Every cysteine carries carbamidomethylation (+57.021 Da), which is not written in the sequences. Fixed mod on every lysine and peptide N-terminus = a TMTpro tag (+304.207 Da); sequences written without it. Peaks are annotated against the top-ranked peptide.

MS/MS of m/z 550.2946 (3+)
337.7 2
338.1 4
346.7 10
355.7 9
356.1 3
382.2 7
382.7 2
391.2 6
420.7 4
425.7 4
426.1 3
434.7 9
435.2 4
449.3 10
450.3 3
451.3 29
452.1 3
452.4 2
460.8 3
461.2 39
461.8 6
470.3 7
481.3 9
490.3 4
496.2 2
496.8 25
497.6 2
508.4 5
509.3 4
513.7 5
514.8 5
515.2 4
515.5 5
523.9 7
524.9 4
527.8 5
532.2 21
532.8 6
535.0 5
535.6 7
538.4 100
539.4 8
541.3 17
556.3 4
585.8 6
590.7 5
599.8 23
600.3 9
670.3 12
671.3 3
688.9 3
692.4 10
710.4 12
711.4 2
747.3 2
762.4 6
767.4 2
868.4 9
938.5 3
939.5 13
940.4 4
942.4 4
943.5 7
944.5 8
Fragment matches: 451.3: y1 +K, 538.4: y2 +S, 710.4: y4 +DG, 355.7: y4^2, 391.2: y5^2 +A, 490.3: y7^2 +PT, 670.3: b3 +YDS, 767.4: b4 +P, 868.4: b5 +T, 434.7: b5^2, 939.5: b6 +A, 599.8: b9^2 +DGS, 692.4: y4-18, 481.3: y7-18^2, 461.2: b6-18^2, 539.4: y2 isotope, 671.3: b3 isotope, 711.4: y4 isotope, 940.4: b6 isotope
Proposed peptides:
- YDSPTADGSK (confidence 0.99)
Calculated monoisotopic mass: 1647.8601 Da
Mass error: +1.1 ppm
Intensity explained: 53%
Cleavages seen: 6 of 9
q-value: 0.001
Protein's organism: Streptomyces formicae
Measured neutral mass: 1647.862 Da
Order not shown by the fragments: Y1-S3, D7-G8

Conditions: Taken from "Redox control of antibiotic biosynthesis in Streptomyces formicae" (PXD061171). The sample originates from Streptomyces formicae. Sample conditions: material: whole-cell biomass; medium: SFM agar; time: 5 days growth. Enzyme used for proteolysis: trypsin. Run on Orbitrap Eclipse, fragmented with CID. Fragments were measured at unit resolution, so match them within 0.5 m/z.